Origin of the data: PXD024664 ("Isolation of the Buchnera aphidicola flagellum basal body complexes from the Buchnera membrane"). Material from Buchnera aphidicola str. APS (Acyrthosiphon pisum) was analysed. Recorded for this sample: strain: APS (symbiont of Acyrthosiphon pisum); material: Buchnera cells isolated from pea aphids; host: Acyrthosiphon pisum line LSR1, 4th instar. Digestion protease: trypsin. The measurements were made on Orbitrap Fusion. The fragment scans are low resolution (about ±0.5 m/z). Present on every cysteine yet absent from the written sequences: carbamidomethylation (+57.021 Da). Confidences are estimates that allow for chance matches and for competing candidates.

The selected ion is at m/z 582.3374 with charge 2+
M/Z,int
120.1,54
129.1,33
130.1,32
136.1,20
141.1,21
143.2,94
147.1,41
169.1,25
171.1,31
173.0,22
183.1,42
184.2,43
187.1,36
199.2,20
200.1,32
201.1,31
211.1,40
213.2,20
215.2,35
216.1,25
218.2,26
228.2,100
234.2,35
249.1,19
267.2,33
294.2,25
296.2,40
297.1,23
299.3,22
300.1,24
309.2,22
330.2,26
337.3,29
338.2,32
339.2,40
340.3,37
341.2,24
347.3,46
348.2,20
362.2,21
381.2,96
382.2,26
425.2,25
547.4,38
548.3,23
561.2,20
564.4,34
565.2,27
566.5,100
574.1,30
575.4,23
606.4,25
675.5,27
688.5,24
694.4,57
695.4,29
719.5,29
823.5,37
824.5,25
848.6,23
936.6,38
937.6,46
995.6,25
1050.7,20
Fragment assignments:
m/z 147.1: y1 +K
m/z 234.2: y2 +S
m/z 347.3: y3 +L
m/z 547.4: y5 +SI
m/z 694.4: y6 +F
m/z 823.5: y7 +E
m/z 936.6: y8 +L
m/z 1050.7: y9 +N
m/z 228.2: b2 +LN
m/z 341.2: b3 +L
m/z 129.1: y1-H2O
m/z 330.2: y3-NH3
m/z 200.1: a2
m/z 120.1: imm(F)
m/z 695.4: y6 isotope
m/z 824.5: y7 isotope
Peptide call: LNLEFSILSK (confidence 0.99)
Modifications: none
Error: +0.4 ppm
Cleavages seen: 8 of 9